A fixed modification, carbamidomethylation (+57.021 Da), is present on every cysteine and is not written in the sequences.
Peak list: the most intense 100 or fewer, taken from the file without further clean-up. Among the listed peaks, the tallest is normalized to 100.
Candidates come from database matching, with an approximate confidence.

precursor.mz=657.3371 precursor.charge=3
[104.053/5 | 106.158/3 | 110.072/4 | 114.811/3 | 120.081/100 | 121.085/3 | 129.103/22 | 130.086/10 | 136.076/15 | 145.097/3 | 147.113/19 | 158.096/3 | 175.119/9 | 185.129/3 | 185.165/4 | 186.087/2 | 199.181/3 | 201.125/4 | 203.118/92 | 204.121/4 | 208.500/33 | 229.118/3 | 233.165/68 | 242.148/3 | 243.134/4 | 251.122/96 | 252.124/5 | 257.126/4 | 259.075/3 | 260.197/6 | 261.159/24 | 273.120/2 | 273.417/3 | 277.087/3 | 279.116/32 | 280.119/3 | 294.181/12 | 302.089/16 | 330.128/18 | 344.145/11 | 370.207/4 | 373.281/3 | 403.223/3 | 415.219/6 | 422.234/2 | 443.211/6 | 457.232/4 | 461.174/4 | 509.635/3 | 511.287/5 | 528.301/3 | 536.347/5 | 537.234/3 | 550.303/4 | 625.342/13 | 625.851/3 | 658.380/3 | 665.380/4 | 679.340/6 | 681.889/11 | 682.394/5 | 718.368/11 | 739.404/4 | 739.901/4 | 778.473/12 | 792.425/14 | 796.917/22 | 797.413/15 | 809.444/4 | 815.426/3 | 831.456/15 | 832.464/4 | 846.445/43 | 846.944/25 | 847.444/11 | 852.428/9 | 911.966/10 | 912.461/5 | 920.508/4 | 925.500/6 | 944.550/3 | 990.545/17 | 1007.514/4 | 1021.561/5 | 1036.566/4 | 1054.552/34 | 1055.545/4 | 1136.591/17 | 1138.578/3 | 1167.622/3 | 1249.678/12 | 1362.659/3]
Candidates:
1) FMVDDILDTKLEQQFK	0.99
PTMs: none
Chemical formula: C89H140N20O28S
Error: +1.4 ppm
Bond coverage: 13 of 15
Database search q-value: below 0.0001
Measured neutral mass: 1968.989 Da
Assignments: 104.05 -> imm M, 120.08 -> imm F, 121.09 -> imm F 13C, 129.10 -> y1-H2O, 130.09 -> y1-NH3, 147.11 -> y1, 201.13 -> int(DI-CO), 229.12 -> int(DI), 243.13 -> int(LE), 251.12 -> a2, 252.12 -> a2 13C, 257.13 -> int(QQ), 279.12 -> b2, 280.12 -> b2 13C, 294.18 -> y2, 330.13 -> int(VDD), 344.15 -> int(DDI), 443.21 -> int(VDDI), 457.23 -> int(DDIL), 511.29 -> y8^2, 550.30 -> y4, 625.34 -> y10^2, 679.34 -> y5, 681.89 -> y11^2, 682.39 -> y11^2 13C, 739.40 -> y12^2, 739.90 -> y12^2 13C, 792.43 -> y6, 796.92 -> y13^2, 797.41 -> y13^2 13C, 846.45 -> y14^2, 846.94 -> y14^2 13C, 847.44 -> y14^2 13C2, 911.97 -> y15^2, 912.46 -> y15^2 13C, 1021.56 -> y8, 1136.59 -> y9, 1249.68 -> y10

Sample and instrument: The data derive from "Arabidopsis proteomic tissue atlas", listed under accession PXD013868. The material is from Arabidopsis thaliana. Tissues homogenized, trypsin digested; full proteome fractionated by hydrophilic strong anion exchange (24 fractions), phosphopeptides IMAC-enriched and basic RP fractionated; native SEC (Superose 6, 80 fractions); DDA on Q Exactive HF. Recorded for this sample: strain: Columbia-0; genotype: wild type. Proteolysis: trypsin. How were the spectra acquired? On Q Exactive HF, using HCD.